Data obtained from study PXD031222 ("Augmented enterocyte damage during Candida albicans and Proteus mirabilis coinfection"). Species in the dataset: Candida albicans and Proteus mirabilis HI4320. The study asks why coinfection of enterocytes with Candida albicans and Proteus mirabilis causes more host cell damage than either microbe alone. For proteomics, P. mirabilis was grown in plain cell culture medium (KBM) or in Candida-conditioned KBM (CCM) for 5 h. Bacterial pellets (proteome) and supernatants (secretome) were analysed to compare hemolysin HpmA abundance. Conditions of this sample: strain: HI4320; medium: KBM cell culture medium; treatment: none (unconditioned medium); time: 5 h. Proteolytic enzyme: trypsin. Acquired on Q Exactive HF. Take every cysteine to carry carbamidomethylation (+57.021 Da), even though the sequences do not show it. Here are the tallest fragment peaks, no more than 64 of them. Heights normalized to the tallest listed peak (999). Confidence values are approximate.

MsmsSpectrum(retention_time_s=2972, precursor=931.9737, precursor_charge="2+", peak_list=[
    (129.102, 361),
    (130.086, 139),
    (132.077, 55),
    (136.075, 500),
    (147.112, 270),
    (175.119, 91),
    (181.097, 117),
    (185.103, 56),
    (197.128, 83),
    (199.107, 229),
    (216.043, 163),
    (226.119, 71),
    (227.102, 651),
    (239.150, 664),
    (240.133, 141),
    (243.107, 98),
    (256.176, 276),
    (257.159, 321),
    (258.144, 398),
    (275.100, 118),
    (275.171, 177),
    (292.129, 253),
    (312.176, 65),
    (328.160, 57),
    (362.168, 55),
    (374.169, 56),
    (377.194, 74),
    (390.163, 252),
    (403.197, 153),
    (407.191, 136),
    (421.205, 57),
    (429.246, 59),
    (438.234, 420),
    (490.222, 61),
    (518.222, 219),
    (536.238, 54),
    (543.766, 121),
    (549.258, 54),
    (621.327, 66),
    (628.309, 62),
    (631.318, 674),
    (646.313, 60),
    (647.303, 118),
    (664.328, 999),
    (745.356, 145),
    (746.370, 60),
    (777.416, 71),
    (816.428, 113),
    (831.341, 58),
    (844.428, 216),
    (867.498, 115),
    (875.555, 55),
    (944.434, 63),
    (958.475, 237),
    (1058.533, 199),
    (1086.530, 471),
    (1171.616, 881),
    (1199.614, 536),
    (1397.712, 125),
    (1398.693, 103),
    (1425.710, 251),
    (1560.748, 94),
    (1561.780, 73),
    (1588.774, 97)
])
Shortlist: {"VRPYDGGVNQLPEYQK": "near certain, 99%"}
PTMs: none | Elemental formula: C83H127N23O26 | Monoisotopic mass: 1861.9323 Da | Precursor error: +0.3 ppm | Bonds covered: 10 of 15 | Protein: LPS-assembly protein LptD (imp, B4F2H9) | Protein's organism: Proteus mirabilis | Stretches of unproven order: V1-R2, P3-D5, P12-E13
Ions assigned: 129.10 (y(1)-H2O); 130.09 (y(1)-NH3); 136.08 (Y immonium); 147.11 (y(1)); 199.11 (int PE-CO); 227.10 (int PE); 239.15 (b(2)-NH3); 243.11 (int NQ); 256.18 (b(2)); 257.16 (y(2)-H2O); 258.14 (y(2)-NH3); 275.17 (y(2)); 292.13 (int YQ); 328.16 (int GGVN); 390.16 (int PEY); 421.21 (y(3)-NH3); 438.23 (y(3)); 518.22 (int PEYQ); 543.77 (b(10)++); 631.32 (b(5)); 646.31 (y(5)-H2O); 647.30 (y(5)-NH3); 664.33 (y(5)); 745.36 (b(7)); 777.42 (y(6)); 844.43 (b(8)); 958.48 (b(9)); 1058.53 (a(10)); 1086.53 (b(10)); 1171.62 (a(11)); 1199.61 (b(11)); 1397.71 (a(13)); 1425.71 (b(13)); 1588.77 (b(14))